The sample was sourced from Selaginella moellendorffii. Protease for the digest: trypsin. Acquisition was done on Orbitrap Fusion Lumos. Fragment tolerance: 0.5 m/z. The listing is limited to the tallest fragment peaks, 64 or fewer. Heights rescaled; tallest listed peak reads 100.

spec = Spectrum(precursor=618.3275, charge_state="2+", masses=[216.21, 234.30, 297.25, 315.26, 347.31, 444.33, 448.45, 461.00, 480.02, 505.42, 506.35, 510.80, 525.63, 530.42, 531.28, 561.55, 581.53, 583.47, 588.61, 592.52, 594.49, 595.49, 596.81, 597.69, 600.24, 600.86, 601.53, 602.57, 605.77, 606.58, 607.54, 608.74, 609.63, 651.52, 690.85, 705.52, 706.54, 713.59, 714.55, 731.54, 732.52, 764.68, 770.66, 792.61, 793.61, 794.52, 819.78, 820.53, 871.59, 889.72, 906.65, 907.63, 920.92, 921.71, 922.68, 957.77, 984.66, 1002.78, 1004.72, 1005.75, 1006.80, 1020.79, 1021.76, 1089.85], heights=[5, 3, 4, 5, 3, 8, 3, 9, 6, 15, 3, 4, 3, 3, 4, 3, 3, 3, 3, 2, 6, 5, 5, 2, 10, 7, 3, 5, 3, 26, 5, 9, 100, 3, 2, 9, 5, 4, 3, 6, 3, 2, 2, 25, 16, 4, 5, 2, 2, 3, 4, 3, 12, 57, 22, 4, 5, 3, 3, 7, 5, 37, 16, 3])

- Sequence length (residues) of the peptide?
  12 amino acid residues.

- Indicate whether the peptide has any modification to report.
  No reportable modification.

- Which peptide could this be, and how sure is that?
  * NTVESVTGTISK, high, 99%

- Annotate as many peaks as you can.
  216.21  b2
234.30  y2
297.25  b3-H2O
315.26  b3
347.31  y3
444.33  b4
448.45  y4
505.42  y5
506.35  y5 13C
606.58  y6
607.54  y6 13C
609.63  parent-H2O++
705.52  y7
706.54  y7 13C
713.59  b7-H2O
731.54  b7
732.52  b7 13C
792.61  y8
793.61  y8 13C
871.59  b9-H2O
889.72  b9
921.71  y9
922.68  y9 13C
984.66  b10-H2O
1020.79  y10
1021.76  y10 13C

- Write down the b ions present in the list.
  b2, b3, b4, b7 and b9.

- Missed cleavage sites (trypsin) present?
  The peptide contains none.